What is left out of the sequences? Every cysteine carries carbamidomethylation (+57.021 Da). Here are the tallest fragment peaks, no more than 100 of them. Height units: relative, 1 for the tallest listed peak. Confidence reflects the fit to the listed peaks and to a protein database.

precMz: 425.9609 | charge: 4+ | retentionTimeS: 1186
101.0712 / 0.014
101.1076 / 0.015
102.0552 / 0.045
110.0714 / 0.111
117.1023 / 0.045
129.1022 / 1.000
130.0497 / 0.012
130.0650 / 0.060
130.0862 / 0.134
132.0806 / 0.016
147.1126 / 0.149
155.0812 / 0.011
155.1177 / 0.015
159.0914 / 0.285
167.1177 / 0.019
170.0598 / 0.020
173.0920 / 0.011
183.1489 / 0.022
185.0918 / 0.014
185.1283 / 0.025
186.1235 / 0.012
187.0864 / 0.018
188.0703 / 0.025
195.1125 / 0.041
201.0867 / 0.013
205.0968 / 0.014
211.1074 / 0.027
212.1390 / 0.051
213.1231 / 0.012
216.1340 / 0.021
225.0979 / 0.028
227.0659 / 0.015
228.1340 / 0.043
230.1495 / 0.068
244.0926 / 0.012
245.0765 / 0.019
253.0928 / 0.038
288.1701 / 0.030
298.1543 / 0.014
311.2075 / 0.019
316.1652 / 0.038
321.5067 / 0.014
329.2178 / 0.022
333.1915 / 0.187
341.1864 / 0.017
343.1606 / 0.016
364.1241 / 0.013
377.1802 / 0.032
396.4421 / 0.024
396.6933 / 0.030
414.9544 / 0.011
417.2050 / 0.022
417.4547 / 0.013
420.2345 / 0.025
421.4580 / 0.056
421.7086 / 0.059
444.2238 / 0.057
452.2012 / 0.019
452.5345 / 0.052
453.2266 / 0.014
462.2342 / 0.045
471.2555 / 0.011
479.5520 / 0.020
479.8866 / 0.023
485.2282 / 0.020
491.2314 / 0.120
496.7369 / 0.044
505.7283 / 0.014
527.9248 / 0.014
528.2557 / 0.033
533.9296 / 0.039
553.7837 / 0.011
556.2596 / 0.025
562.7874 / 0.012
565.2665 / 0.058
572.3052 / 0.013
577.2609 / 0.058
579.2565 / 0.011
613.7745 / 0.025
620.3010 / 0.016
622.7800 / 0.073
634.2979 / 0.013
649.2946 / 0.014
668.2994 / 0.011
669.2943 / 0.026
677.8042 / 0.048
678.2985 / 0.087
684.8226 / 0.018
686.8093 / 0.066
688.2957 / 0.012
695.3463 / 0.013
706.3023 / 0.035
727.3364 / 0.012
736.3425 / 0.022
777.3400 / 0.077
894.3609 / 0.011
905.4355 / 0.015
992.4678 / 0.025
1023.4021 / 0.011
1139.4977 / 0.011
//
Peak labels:
mz,ion
147.1126,y1
333.1915,y2
462.2342,y3
577.2609,y4
706.3023,y5
777.3400,y6
905.4355,y7
992.4678,y8
496.7369,y8^2
565.2665,y9^2
377.1802,y9^3
622.7800,y10^2
686.8093,y11^2
736.3425,y12^2
491.2314,y12^3
533.9296,y13^3
230.1495,b2
329.2178,b3
572.3052,b5
562.7874,b10^2
620.3010,b11^2
684.8226,b12^2
129.1022,y1-H2O
130.0862,y1-NH3
316.1652,y2-NH3
444.2238,y3-H2O
688.2957,y5-H2O
556.2596,y9-H2O^2
613.7745,y10-H2O^2
677.8042,y11-H2O^2
678.2985,y11-NH3^2
727.3364,y12-H2O^2
212.1390,b2-H2O
213.1231,b2-NH3
311.2075,b3-H2O
553.7837,b10-H2O^2
421.4580,precursor-H2O^4
421.7086,precursor-NH3^4
173.0920,internal AE-CO
201.0867,internal AE
216.1340,internal SK
225.0979,internal HS
227.0659,internal ED-H2O
228.1340,internal VQ
244.0926,internal QD
245.0765,internal ED
253.0928,internal DH
343.1606,internal VQD
471.2555,internal KVQD
101.0712,Q immonium
101.1076,K immonium
102.0552,E immonium
110.0714,H immonium
159.0914,W immonium
Interpretation: TKVQDHSKAEDEWK
Estimated confidence: high, 99%
Mods: none
Calculated monoisotopic mass: 1699.8166 Da
Taxon: Homo sapiens
Measured neutral mass: 1699.814 Da

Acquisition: Species sampled: Homo sapiens. Conditions of this sample: method: strong cation exchange fractionation; extract: strong cation exchange peptide fraction; fraction: SCX fraction X. Proteolysis: trypsin. The method of fragmentation was HCD.